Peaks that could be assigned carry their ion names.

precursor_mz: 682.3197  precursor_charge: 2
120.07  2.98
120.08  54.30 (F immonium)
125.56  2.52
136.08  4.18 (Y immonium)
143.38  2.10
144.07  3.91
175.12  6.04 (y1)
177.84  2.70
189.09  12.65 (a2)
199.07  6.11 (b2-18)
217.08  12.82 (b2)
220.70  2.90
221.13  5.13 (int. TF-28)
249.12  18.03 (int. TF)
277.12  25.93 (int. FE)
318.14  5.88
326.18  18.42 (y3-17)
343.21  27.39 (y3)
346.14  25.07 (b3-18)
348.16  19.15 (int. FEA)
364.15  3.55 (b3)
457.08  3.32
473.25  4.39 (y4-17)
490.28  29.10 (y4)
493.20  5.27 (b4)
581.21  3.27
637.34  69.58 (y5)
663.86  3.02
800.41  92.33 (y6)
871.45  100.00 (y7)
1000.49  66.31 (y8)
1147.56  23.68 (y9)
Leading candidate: DTFEAYFFPAR - 0.99
Mass error: +0.3 ppm
Bonds covered: 8 of 10
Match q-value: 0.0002
Organism: Trichoplusia ni
Precursor neutral mass: 1362.625 Da
Order taken from the database: D1-T2, P9-A10

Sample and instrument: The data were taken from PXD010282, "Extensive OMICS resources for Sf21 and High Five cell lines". The study's record names Spodoptera frugiperda and Trichoplusia ni. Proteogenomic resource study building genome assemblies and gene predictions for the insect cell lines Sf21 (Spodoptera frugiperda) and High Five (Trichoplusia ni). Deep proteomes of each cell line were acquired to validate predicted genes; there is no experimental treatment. The sample: strain: High Five; material: cells; extract: tryptic peptides, high pH reversed-phase prefractionated; method: MaxQuant Andromeda peak list, HCD FTMS. Cleavage enzyme: trypsin. The software merged each recognised isotope cluster into one peak at charge 1.